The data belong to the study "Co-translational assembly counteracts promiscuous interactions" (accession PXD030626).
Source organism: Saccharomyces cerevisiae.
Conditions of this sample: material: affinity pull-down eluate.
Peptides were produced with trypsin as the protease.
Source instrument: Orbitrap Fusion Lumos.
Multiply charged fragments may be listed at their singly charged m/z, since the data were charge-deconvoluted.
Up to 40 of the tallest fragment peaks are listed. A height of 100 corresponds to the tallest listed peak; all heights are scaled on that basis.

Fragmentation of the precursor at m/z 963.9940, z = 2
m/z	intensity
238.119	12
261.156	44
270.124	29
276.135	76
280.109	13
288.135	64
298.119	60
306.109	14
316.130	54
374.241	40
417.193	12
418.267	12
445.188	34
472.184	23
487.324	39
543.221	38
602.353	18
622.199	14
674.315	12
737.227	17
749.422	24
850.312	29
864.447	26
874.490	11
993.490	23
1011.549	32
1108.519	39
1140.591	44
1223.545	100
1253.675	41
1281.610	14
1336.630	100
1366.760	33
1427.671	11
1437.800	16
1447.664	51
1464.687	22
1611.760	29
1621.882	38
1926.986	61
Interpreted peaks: 306.109: b2, 418.267: y4, 472.184: b4-H2O, 543.221: b5-H2O, 674.315: b6, 874.490: y8, 1011.549: y9, 1140.591: y10, 1253.675: y11, 1281.610: b11, 1366.760: y12, 1437.800: y13, 1621.882: y15, 1926.986: p
Possible identities:
* [Formyl]-YNPSALIEHLDVESALK	85%
* something else	15%
Chemical formula: C86H135N21O29
Calculated mass: 1925.9735 Da
Mass error: -0.0 ppm
Backbone bonds with an ion: 9 of 16
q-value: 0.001
Measured neutral mass: 1925.973 Da
Order not shown by the fragments: Y1-N2, P3-S4, L10-D11, V12-E13, S14-K17